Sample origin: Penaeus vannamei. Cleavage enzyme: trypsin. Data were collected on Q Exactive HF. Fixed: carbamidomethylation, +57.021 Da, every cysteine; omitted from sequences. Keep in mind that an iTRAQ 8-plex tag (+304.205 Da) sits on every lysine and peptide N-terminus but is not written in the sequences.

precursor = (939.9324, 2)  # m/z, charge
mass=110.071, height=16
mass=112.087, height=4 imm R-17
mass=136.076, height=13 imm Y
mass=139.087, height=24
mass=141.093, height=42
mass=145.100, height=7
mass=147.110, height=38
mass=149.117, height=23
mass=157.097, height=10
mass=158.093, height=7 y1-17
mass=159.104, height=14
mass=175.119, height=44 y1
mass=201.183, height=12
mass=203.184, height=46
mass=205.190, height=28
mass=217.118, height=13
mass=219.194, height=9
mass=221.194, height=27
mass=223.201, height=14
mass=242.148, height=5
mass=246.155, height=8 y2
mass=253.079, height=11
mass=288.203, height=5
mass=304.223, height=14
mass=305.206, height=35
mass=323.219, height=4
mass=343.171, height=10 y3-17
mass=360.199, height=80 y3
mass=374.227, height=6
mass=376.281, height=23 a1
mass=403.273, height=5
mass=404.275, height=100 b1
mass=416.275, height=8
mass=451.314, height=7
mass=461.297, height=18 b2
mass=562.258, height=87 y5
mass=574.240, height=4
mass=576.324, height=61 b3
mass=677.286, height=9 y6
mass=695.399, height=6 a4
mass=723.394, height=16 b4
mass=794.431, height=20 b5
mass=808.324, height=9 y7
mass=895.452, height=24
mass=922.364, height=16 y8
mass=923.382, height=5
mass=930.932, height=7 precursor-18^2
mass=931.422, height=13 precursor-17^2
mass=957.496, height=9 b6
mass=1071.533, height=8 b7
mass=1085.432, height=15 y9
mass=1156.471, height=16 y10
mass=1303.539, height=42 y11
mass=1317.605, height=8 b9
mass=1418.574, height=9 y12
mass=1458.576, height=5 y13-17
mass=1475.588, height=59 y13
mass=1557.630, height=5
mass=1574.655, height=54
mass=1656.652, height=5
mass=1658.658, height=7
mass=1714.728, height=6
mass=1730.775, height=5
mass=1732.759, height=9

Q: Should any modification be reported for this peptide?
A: No, none.

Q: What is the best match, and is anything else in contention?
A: VGDFAYNMDSDNAR
Posterior probability: 0.99